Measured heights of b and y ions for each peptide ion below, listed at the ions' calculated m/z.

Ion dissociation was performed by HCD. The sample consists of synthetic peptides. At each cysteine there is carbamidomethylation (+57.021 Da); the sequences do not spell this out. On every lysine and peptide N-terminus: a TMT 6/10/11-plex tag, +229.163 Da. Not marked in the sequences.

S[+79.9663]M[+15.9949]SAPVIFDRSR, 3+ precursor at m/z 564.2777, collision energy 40
175.119 = 78 y1
209.630 = 100 y3++
262.151 = 26 y2
267.143 = 3 y4++
340.677 = 7 y5++
397.169 = 14 b1
397.219 = 13 y6++
418.252 = 29 y3
495.280 = 57 y8++
530.799 = 45 y9++
533.279 = 14 y4
574.315 = 26 y10++
631.236 = 5 b3
680.347 = 19 y5
702.273 = 6 b4
793.432 = 7 y6
989.553 = 6 y8

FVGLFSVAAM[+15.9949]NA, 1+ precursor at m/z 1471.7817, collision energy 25
377.239 = 9 b1
476.307 = 21 b2
533.328 = 16 b3
646.413 = 38 b4
793.481 = 59 b5
880.513 = 58 b6
979.581 = 100 b7
1050.619 = 100 b8
1095.550 = 11 y11
1121.656 = 74 b9
1268.691 = 31 b10
1382.734 = 26 b11

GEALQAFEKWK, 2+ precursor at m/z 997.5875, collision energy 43
287.192 = 27 b1
376.276 = 47 y1
416.234 = 100 b2
487.271 = 82 b3
562.355 = 29 y2
600.355 = 43 b4
633.884 = 1 y6++
716.914 = 4 b9++
728.414 = 50 b5
799.451 = 26 b6
919.613 = 13 y3
946.520 = 12 b7
1075.562 = 8 b8
1195.724 = 3 y5
1266.761 = 3 y6
1432.820 = 3 b9

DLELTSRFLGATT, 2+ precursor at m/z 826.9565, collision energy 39
120.066 = 5 y1
221.113 = 15 y2
345.197 = 100 b1
426.732 = 3 y8++
458.281 = 27 b2
522.798 = 26 b7++
587.324 = 65 b3
596.332 = 4 b8++
652.874 = 7 b9++
681.385 = 14 b10++
700.408 = 48 b4
716.904 = 12 b11++
765.425 = 5 y7
767.427 = 14 b12++
801.456 = 27 b5
852.457 = 12 y8
888.488 = 10 b6
953.505 = 9 y9
1044.589 = 3 b7
1066.589 = 17 y10
1195.632 = 11 y11
1308.716 = 28 y12

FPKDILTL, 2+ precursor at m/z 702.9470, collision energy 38
233.150 = 4 y2
377.239 = 25 b1
473.792 = 100 b4++
474.291 = 29 b2
530.334 = 30 b5++
586.876 = 30 b6++
637.400 = 11 b7++
946.576 = 3 b4
1028.655 = 17 y7

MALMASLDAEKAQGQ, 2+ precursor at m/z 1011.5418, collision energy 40
147.076 = 5 y1
204.098 = 1 y2
361.211 = 70 b1
432.248 = 100 b2
545.332 = 77 b3
676.372 = 41 b4
747.409 = 23 b5
760.451 = 12 y5
810.449 = 6 b11++
834.442 = 16 b6
845.967 = 2 b12++
889.494 = 5 y6
909.997 = 2 b13++
947.526 = 4 b7
960.531 = 13 y7
1062.552 = 20 b8
1075.558 = 8 y8
1133.590 = 6 b9
1188.642 = 2 y9
1262.632 = 7 b10
1275.674 = 3 y10
1346.711 = 4 y11
1477.752 = 2 y12
1661.873 = 1 y14

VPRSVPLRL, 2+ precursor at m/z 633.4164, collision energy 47
132.102 = 3 y1
288.203 = 8 y2
329.239 = 100 b1
335.216 = 12 b4++
384.750 = 4 b5++
401.287 = 3 y3
433.276 = 10 b6++
469.301 = 9 y8++
489.819 = 9 b7++
498.340 = 20 y4
567.869 = 8 b8++
582.393 = 6 b3
597.408 = 4 y5
669.424 = 5 b4
684.440 = 12 y6
768.493 = 3 b5
937.594 = 13 y8

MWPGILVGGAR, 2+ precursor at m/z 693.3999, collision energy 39
175.119 = 23 y1
246.156 = 1 y2
303.178 = 2 y3
360.199 = 10 y4
361.211 = 100 b1
420.259 = 2 y9++
459.267 = 7 y5
547.290 = 44 b2
572.352 = 6 y6
644.343 = 1 b3
685.436 = 3 y7
701.364 = 19 b4
742.457 = 9 y8
814.448 = 23 b5
839.510 = 94 y9
927.532 = 16 b6
1025.589 = 34 y10
1026.601 = 21 b7
1083.622 = 2 b8
1140.644 = 2 b9

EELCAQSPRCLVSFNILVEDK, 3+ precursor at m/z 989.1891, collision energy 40
359.213 = 29 b1
360.210 = 3 y4++
376.276 = 100 y1
488.255 = 43 b2
491.303 = 24 y2
601.339 = 26 b3
620.345 = 34 y3
650.829 = 7 b9++
719.414 = 26 y4
730.845 = 4 b10++
761.370 = 21 b4
787.387 = 7 b11++
832.407 = 11 b5
832.498 = 17 y5
836.921 = 8 b12++
880.437 = 16 b13++
945.582 = 7 y6
953.971 = 9 b14++
960.035 = 3 y14++
960.466 = 36 b6
1010.993 = 73 b15++
1047.498 = 39 b7
1059.625 = 9 y7
1067.535 = 19 b16++
1124.077 = 12 b17++
1173.611 = 5 b18++
1206.693 = 4 y8
1239.656 = 4 y19++
1293.725 = 8 y9
1295.646 = 5 b20++

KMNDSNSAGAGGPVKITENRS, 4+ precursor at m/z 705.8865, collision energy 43
106.050 = 4 y1
262.151 = 5 y2
294.218 = 12 b1++
359.738 = 5 b2++
376.194 = 33 y3
416.759 = 19 b3++
474.273 = 100 b4++
505.237 = 7 y4
517.789 = 18 b5++
538.817 = 5 y7++
574.810 = 38 b6++
587.428 = 12 b1
606.284 = 16 y5
618.326 = 39 b7++
636.877 = 7 y9++
653.845 = 15 b8++
665.388 = 6 y10++
682.356 = 28 b9++
693.899 = 9 y11++
717.874 = 10 b10++
719.368 = 20 y6
729.417 = 4 y12++
746.385 = 10 b11++
757.928 = 16 y13++
774.896 = 14 b12++
793.447 = 10 y14++
836.963 = 7 y15++
893.984 = 6 y16++
937.500 = 5 y17++
947.538 = 7 b4
1076.626 = 5 y7
1148.613 = 5 b6
1272.747 = 4 y9

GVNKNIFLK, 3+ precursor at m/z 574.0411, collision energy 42
287.192 = 46 b1
376.276 = 100 y1
386.260 = 34 b2
429.284 = 18 b4++
486.306 = 99 b5++
489.360 = 70 y2
500.303 = 25 b3
542.848 = 56 b6++
610.910 = 8 y6++
616.382 = 52 b7++
636.428 = 80 y3
667.932 = 13 y7++
672.924 = 14 b8++
717.466 = 10 y8++
749.512 = 23 y4
857.561 = 3 b4
863.555 = 18 y5
971.604 = 10 b5
1084.688 = 4 b6
1231.756 = 4 b7
1344.840 = 3 b8

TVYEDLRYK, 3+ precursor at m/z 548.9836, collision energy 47
331.218 = 69 b1
348.224 = 7 y3++
376.276 = 52 y1
404.766 = 100 y4++
430.286 = 62 b2
462.279 = 3 y5++
539.339 = 64 y2
553.806 = 2 b7++
593.350 = 26 b3
608.332 = 2 y7++
657.866 = 2 y8++
722.392 = 14 b4
808.524 = 3 y4
837.419 = 34 b5
950.503 = 2 b6
1215.657 = 1 y7

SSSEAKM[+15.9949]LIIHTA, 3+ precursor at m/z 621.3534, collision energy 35
191.103 = 14 y2
317.202 = 2 b1
328.162 = 28 y3
404.234 = 2 b2
441.246 = 4 y4
491.266 = 2 b3
524.806 = 32 b6++
554.330 = 1 y5
598.323 = 42 b7++
620.309 = 8 b4
654.865 = 70 b8++
691.346 = 2 b5
711.407 = 100 b9++
767.949 = 73 b10++
836.479 = 2 b11++

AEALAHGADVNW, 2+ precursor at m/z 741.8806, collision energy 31
205.097 = 1 y1
301.207 = 1 b1
319.140 = 5 y2
411.737 = 13 b6++
430.250 = 3 b2
440.248 = 21 b7++
475.766 = 14 b8++
501.287 = 6 b3
533.280 = 100 b9++
582.814 = 19 b10++
614.371 = 18 b4
639.836 = 24 b11++
685.408 = 43 b5
798.353 = 3 y7
822.467 = 10 b6
879.489 = 3 b7
950.526 = 2 b8
1065.553 = 7 b9
1164.621 = 3 b10